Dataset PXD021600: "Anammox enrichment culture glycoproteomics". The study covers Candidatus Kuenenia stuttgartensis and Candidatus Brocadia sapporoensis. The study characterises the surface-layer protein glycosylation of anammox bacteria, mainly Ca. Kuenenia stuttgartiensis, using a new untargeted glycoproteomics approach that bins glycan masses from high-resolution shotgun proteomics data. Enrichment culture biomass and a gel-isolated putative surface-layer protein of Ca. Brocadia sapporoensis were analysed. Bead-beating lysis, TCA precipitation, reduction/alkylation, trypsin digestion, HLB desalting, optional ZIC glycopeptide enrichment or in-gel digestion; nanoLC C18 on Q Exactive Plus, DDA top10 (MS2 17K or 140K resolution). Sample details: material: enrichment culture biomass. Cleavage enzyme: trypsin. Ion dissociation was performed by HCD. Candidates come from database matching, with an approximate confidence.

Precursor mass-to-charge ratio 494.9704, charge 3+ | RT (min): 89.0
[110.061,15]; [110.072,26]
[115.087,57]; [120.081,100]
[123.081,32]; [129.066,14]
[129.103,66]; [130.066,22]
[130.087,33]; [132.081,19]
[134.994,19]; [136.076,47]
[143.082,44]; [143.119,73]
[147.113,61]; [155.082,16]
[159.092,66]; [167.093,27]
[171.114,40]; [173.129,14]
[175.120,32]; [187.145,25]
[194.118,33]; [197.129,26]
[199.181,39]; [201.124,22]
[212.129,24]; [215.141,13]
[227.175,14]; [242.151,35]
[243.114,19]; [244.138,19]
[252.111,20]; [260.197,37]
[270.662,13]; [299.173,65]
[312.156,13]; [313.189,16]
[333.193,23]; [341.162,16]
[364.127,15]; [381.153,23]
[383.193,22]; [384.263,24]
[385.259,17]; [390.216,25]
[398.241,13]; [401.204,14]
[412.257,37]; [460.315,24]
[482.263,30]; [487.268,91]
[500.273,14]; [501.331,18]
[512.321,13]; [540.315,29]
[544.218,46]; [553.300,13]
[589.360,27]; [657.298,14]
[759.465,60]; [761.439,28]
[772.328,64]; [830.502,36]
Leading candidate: AAVGIQIAGLETVIK
Estimated probability: 0.99
Competing matches: n/a
Elemental formula: C67H119N17O20; Monoisotopic mass: 1481.8817 Da; Matched intensity: 35%; Bonds covered: 11 of 14; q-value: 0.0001; From protein: Exonuclease SbcC (KsCSTR_07100, Q1PZM2); Taxon: Kuenenia stuttgartiensis; Neutral mass: 1481.889 Da
Peak assignments:
  147.113 y1+
  260.197 y2+
  460.315 y4+
  589.360 y5+
  759.465 y7+
  830.502 y8+
  143.082 b2+
  242.151 b3+
  299.173 b4+
  412.257 b5+
  540.315 b6+
  129.103 y1-H2O+
  130.087 y1-NH3+
  115.087 a2+
  384.263 a5+
  512.321 a6+
  313.189 int QIA
  398.241 int VGIQ
  401.204 int GLET